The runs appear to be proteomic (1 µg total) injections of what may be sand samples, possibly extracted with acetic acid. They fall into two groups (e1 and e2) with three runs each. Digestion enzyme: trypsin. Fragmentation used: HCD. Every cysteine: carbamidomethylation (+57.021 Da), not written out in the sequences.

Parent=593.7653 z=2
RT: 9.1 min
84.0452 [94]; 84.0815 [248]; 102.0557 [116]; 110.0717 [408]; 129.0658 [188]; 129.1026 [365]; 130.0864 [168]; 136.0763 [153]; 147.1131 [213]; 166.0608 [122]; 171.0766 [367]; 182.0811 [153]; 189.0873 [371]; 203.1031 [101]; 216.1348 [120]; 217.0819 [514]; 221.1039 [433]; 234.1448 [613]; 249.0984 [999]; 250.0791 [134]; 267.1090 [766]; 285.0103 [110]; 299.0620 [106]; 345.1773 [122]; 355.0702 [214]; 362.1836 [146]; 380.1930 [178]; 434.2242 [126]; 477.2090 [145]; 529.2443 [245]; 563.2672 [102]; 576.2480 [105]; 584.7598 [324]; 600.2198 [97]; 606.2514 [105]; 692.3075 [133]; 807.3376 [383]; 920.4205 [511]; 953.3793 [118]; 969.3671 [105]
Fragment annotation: E-18 immonium (84.0452), K-17 immonium (84.0815), a_1 (102.0557), H immonium (110.0717), y_1-18 (129.1026), y_1-17 (130.0864), y_1 (147.1131), internal ES-28 (189.0873), y_2-18 (216.1348), internal ES (217.0819), y_2 (234.1448), b_2-18 (249.0984), b_2 (267.1090), y_3-18 (345.1773), b_3-18 (362.1836), b_3 (380.1930), y_4 (434.2242), b_4-18 (477.2090), y_9^2 (529.2443), y_5 (563.2672), precursor-18^2 (584.7598), b_5-18 (606.2514), y_6 (692.3075), y_7 (807.3376), y_8 (920.4205), b_8 (953.3793)
Possible peptides:
- EHLDEEAESK 99%
Formula: C48H75N13O22
Calculated monoisotopic mass: 1185.5150 Da
Backbone bonds with an ion: 8 of 9
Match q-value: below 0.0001
Neutral mass: 1185.516 Da
Order taken from the database: A7-E8